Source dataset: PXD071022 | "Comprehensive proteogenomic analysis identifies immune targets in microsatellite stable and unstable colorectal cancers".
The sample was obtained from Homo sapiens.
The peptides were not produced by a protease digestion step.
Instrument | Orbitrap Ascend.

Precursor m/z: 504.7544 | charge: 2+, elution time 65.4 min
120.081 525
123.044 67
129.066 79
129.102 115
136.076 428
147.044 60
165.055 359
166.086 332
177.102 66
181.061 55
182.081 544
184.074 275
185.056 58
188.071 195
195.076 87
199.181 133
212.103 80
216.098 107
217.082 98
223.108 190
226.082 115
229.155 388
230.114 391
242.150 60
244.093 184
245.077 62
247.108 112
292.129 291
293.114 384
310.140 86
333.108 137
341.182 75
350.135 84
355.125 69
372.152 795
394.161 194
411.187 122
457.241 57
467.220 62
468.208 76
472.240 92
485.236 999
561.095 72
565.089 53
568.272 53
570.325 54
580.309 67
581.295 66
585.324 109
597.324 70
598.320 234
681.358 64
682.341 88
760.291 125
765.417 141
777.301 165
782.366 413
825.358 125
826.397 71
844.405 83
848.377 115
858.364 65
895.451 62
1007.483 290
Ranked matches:
  NEQLITQY, leaning
  NEQLLTQY, doubtful
The sequence fits with Ile and with Leu.
Neutral mass: 1007.494 Da
Peaks accounted for for the leading candidate: 136.076 = Imm-Y, 182.081 = y1, 212.103 = int. TQ-H2O, 216.098 = a2, 226.082 = b2-H2O, 230.114 = int. TQ, 242.150 = int. QL, 244.093 = b2, 292.129 = y2-H2O, 293.114 = y2-NH3, 310.140 = y2, 355.125 = b3-NH3, 372.152 = b3, 394.161 = y3-NH3, 411.187 = y3, 457.241 = a4, 468.208 = b4-NH3, 485.236 = b4, 570.325 = a5, 580.309 = b5-H2O, 581.295 = b5-NH3, 598.320 = b5, 681.358 = b6-H2O, 682.341 = b6-NH3, 765.417 = y6